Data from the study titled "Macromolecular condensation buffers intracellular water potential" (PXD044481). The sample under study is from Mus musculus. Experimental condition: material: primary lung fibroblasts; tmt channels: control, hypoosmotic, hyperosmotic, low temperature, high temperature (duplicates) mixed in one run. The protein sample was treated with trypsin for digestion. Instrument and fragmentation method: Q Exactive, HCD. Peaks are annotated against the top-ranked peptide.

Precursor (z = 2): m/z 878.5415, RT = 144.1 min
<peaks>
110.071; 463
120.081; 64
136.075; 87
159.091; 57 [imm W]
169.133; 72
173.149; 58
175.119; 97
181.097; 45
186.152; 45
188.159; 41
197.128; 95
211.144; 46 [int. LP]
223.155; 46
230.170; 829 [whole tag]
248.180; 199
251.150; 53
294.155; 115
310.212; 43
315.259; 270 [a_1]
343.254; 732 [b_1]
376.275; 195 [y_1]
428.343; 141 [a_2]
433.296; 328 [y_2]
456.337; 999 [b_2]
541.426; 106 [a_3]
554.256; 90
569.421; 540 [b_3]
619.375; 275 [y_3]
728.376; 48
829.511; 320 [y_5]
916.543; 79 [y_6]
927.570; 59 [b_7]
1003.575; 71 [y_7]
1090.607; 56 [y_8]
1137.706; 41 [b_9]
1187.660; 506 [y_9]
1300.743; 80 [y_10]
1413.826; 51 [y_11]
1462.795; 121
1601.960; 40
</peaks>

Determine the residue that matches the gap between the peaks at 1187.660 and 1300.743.
A difference of 113.083 is observed; it matches leucine or isoleucine (L/I), residue mass 113.084.

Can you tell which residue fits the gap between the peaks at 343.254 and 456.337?
The spacing of 113.083 matches leucine or isoleucine (L/I), whose residue mass is 113.084.

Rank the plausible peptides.
(tmt)-LLLPSSSPLWGK(tmt)
Confidence: near certain

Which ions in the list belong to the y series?
y1, y2, y3, y5, y6, y7, y8, y9, y10 and y11.

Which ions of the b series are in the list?
b1, b2, b3, b7 and b9.

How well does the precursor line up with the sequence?
The theoretical value, m/z 878.5423, yields a relative error of -0.9 ppm.